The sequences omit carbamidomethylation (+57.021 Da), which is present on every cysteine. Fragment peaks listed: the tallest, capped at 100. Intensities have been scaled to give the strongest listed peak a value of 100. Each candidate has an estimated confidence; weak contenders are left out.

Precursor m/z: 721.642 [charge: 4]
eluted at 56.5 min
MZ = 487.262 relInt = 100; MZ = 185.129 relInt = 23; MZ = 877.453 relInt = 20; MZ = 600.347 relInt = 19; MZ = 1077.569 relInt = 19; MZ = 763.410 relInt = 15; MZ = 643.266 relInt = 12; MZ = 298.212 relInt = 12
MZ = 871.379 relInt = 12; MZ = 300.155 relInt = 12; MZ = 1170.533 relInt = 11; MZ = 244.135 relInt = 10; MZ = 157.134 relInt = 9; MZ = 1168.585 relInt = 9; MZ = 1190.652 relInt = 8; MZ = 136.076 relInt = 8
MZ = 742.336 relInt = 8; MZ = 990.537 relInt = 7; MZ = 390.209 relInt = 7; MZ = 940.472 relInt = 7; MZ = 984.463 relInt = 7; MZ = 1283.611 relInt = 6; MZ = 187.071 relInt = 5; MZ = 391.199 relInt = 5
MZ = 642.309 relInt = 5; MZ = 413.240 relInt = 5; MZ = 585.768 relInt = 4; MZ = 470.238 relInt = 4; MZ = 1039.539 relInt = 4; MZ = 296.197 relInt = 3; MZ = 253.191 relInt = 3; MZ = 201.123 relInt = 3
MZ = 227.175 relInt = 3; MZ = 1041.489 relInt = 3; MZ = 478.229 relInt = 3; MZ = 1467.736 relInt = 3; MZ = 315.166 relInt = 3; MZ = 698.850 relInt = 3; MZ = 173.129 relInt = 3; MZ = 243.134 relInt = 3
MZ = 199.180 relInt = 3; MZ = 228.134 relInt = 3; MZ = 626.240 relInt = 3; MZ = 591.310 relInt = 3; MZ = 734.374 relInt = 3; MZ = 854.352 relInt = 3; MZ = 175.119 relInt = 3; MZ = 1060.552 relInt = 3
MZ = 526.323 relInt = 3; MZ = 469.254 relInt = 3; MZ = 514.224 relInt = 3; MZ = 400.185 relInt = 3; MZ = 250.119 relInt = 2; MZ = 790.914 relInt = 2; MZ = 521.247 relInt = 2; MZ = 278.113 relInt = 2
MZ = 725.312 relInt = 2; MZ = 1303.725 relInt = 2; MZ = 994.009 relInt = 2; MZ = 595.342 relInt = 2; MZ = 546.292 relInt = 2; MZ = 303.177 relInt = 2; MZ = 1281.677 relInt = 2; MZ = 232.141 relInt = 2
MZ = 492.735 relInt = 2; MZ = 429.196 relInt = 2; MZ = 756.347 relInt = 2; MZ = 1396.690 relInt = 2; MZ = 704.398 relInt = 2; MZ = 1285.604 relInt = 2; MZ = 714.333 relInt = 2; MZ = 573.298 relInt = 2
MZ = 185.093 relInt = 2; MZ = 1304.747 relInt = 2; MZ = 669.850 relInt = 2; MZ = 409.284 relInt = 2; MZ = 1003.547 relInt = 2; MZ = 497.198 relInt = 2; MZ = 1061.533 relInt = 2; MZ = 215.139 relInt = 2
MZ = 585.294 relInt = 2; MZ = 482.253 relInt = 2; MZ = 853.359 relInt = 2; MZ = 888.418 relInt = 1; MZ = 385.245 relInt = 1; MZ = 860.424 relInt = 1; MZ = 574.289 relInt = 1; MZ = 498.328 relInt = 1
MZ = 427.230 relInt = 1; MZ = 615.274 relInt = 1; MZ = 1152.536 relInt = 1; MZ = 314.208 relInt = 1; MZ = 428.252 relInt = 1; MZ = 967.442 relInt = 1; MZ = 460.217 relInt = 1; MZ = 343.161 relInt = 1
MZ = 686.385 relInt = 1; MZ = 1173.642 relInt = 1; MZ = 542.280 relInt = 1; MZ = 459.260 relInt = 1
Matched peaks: y(1) +R = 175.119, y(2) +G = 232.141, y(3) +A = 303.177, y(4) +S = 390.209, y(5) +P = 487.262, y(5)(2+) = 244.135, y(6) +L = 600.347, y(7) +Y = 763.410, y(8) +N = 877.453, y(9) +L = 990.537, y(10) +S = 1077.569, y(11) +L = 1190.652, b(2) +AL = 185.129, b(3) +I = 298.212, b(9) = 940.472, b(10) +V = 1039.539, b(11) +E = 1168.585, b(12) +L = 1281.677, b(14) +GE = 1467.736, y(5)-H2O = 469.254, y(5)-NH3 = 470.238, y(8)-NH3 = 860.424, a(2) = 157.134, internal-LS-CO = 173.129, internal-PS = 185.093, internal-GE = 187.071, internal-LI-CO = 199.180, internal-LS = 201.123, internal-EL-CO = 215.139, internal-LI = 227.175, internal-LN = 228.134, internal-EL = 243.134, internal-NY-CO = 250.119, internal-NY = 278.113, internal-LLS-H2O = 296.197, internal-ELG = 300.155, internal-LLS = 314.208, internal-SLN = 315.166, internal-NEV = 343.161, internal-LNY = 391.199, internal-PSSQ = 400.185, internal-LGEL = 413.240, internal-LSLN = 428.252, internal-ELGE = 429.196, internal-SLNY = 478.229, internal-PSSQN = 514.224, internal-PSSQNE = 643.266, imm Y = 136.076
Sequence: ALIPSSQNEVELGELLLSLNYLPSAGR (confident, 99%)
PTMs: none | Precursor neutral mass: 2882.539 Da | Stretches of unproven order: A1-L2, P4-E9, G13-E14

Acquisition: Source organism: Homo sapiens. The protease here was trypsin. Fragmentation by HCD.